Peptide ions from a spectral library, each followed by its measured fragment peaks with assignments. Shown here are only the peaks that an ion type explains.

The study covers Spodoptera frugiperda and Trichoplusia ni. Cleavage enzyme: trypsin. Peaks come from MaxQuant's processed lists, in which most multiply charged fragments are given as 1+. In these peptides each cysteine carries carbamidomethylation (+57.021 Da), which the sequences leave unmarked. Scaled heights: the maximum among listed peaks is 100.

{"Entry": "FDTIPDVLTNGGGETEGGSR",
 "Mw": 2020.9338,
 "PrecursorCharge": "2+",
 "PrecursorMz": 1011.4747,
 "mz": [1545.713,1528.693,1448.654,1333.637,1234.565,1217.545,1104.453,1020.433,1003.408,906.389,849.375,792.346,770.371,764.848,606.283,505.237,459.223,427.221,425.240,376.193,364.150,346.139,336.155,326.171,312.155,263.103,235.107,217.081,215.139,213.087,197.129,187.144,185.092,175.119,120.081],
 "intensity": [100.0,7.2,3.7,15.1,30.2,2.7,3.9,20.2,2.4,18.4,8.1,4.2,2.0,2.1,7.1,2.2,5.9,1.8,5.6,13.8,51.4,47.9,2.3,15.1,31.5,39.4,3.2,2.9,3.0,25.4,1.8,10.9,3.1,9.1,16.5],
 "ion": ["y16+","y16-NH3+","y15+","y14+","y13+","y13-NH3+","y12-NH3+","y11+","y11-NH3+","y10+","y9+","y8+","b7-H2O+","y16-NH3++","y6+","y5+","b4-H2O+","int. DTIP","int. IPDV","y4+","b3+","b3-H2O+","a3+","int. IPD","int. PDV","b2+","a2+","int. DT","int. TI","int. PD","int. TI-H2O","int. TI-CO","int. PD-CO","y1+","immonium F"]}
Posterior probability: 99%

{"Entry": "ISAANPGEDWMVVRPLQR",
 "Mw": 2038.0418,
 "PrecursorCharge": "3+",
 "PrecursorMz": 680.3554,
 "mz": [1925.960,1838.928,1767.892,1696.854,1679.831,1582.812,1565.790,1485.760,1428.737,1299.698,1184.671,998.591,981.565,751.458,652.391,513.314,457.239,399.150,344.156,343.197,325.186,315.202,284.124,272.160,257.124,254.150,230.113,212.103,211.144,201.123,186.087,183.148,183.113,175.119,173.128,159.091,159.076,155.081,143.081,131.081,115.087],
 "intensity": [18.3,13.2,13.4,17.3,6.2,100.0,7.9,15.5,3.6,9.7,46.4,3.9,3.8,3.9,2.5,7.8,1.9,6.1,4.0,2.3,6.4,2.2,3.2,5.8,2.4,18.2,4.6,3.7,3.1,14.2,4.0,4.8,18.8,13.1,17.9,1.9,6.9,2.8,2.9,3.3,2.7],
 "ion": ["y17+","y16+","y15+","y14+","y14-NH3+","y13+","y13-NH3+","y12+","y11+","y10+","y9+","y8+","y8-NH3+","y6-NH3+","y5-NH3+","y4+","b5+","int. PGED","int. SAAN","b4+","b4-H2O+","a4+","int. PGE","b3+","int. AAN","b3-H2O+","int. SAA","int. NP","int. PL","b2+","int. AN","int. PL-CO","b2-H2O+","y1+","a2+","immonium W","int. SA","int. PG","int. AA","int. SA-CO","int. AA-CO"]}
Posterior probability: 99%